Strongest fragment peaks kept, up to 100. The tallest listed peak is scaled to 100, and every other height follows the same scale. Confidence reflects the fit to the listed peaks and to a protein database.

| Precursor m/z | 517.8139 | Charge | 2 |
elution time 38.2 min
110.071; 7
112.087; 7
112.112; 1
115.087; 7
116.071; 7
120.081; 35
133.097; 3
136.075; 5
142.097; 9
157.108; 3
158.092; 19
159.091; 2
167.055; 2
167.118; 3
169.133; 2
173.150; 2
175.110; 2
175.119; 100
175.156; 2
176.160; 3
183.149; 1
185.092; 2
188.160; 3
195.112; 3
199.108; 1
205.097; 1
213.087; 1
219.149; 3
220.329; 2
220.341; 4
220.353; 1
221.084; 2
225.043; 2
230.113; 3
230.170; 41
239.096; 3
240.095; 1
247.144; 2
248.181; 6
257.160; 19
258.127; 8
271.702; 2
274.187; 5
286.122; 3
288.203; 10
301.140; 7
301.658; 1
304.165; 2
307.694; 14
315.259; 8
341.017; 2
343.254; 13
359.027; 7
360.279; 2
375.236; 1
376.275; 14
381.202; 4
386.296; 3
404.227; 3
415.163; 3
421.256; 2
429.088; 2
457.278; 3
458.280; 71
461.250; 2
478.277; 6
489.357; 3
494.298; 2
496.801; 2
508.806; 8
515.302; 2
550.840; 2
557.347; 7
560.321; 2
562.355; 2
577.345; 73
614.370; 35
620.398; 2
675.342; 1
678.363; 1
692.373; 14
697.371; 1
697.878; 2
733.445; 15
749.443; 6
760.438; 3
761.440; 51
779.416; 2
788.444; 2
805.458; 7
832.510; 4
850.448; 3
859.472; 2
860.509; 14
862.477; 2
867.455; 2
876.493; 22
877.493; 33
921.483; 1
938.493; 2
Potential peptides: {"(tmt)-LDVGFVR": "confident"}
Mods: a TMT 6/10/11-plex tag on the N-terminus | Elemental formula: C45[13C]4H80N11[15N]O12 | Explained intensity: 66% | Cleavages seen: 6 of 6 | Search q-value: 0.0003 | Measured neutral mass: 1033.613 Da | Order not fixed by the main ion series: none
Fragment matches:
imm R-NH3 112.087
imm F 120.081
y1-H2O 157.108
y1-NH3 158.092
y1 175.119
internal-GF 205.097
internal-FV-CO 219.149
whole tag 230.170
internal-FV 247.144
y2-NH3 257.160
y2 274.187
internal-VGF 304.165
a1 315.259
b1 343.254
y3-NH3 404.227
y3 421.256
b2 458.280
y4-NH3 461.250
y4 478.277
precursor-H2O++ 508.806
b3 557.347
y5-NH3 560.321
y5 577.345
b4 614.370
y6-NH3 675.342
y6 692.373
a5 733.445
b5 761.440
a6 832.510
b6 860.509

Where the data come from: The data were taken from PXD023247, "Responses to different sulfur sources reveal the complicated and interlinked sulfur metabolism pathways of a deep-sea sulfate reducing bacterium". Material from Oceanidesulfovibrio marinus was analysed. Sample details: run type: fraction series; strain: CS1; material: cells. The sample was digested using trypsin. How were the spectra acquired? On Q Exactive Plus, using HCD.